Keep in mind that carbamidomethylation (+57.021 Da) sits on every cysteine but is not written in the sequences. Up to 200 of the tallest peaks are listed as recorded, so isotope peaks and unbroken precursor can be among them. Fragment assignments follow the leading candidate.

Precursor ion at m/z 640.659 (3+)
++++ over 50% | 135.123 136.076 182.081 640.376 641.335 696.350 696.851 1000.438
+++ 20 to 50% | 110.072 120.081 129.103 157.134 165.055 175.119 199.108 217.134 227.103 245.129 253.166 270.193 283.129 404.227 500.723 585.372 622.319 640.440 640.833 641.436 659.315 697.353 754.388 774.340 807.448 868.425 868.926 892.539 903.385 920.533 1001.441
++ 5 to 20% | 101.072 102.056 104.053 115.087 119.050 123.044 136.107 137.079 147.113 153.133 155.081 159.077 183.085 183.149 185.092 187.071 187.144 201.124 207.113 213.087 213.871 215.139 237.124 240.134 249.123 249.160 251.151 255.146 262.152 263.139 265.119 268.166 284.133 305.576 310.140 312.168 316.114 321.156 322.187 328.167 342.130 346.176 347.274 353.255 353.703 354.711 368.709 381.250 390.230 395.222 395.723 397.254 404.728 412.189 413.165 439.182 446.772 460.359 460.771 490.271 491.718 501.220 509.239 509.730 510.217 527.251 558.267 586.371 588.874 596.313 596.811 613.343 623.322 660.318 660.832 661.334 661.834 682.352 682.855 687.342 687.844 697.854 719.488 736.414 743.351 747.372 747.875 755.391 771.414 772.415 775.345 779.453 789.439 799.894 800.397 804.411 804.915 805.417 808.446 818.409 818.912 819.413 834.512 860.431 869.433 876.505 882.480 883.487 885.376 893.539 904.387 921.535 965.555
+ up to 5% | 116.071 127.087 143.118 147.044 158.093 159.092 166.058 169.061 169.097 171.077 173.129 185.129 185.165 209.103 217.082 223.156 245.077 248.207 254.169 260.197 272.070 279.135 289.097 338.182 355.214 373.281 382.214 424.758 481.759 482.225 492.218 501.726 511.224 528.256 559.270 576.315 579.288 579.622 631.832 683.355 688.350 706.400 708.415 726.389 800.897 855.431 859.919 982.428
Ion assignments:
102.06,imm. E
110.07,imm. H
136.08,imm. Y
137.08,imm. Y isotope
157.13,a2
158.09,y1-NH3
175.12,y1
185.13,b2
321.16,y2-NH3
322.19,b3
338.18,y2
342.13,PED internal
353.70,b6++
395.22,b7-H2O++
395.72,b7-H2O++ isotope
404.23,b7++
404.73,b7++ isotope
460.77,b8++
491.72,y8-H2O++
492.22,y8-H2O++ isotope
500.72,y8++
501.22,y8++ isotope
501.73,y8++ 2nd isotope
558.27,y4
559.27,y4 isotope
579.29,y14+++
579.62,y14+++ isotope
622.32,b11-H2O++
659.32,y5
660.32,y5 isotope
706.40,b6
743.35,y12++
774.34,y6
775.35,y6 isotope
779.45,a7
789.44,b7-H2O
799.89,y13++
800.40,y13++ isotope
800.90,y13++ 2nd isotope
807.45,b7
808.45,b7 isotope
859.92,y14-NH3++
868.43,y14++
868.93,y14++ isotope
869.43,y14++ 2nd isotope
885.38,y7-H2O
892.54,a8
893.54,a8 isotope
903.39,y7
904.39,y7 isotope
920.53,b8
921.54,b8 isotope
982.43,y8-H2O
1000.44,y8
1001.44,y8 isotope
Peptide: ALHIRDTLPEDTGYYR (prob. 0.99)
Modified residues: none
Chemical formula: C85H130N24O27
Intensity explained: 35%
Bonds covered: 12 of 15
Observed mass: 1918.955 Da
Specificity: one end was not made by the enzyme
Order not shown by the fragments: A1-L2, R5-D6, G13-Y14

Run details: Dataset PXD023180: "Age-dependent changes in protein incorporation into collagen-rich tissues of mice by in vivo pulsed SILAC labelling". The sample is from Mus musculus. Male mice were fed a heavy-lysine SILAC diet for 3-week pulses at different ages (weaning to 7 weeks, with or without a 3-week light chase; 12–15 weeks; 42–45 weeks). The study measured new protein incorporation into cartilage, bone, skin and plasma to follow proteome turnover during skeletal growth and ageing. Recorded for this sample: treatment: pulsed SILAC heavy lysine diet. Digestion protease: trypsin. Precursors were fragmented using HCD.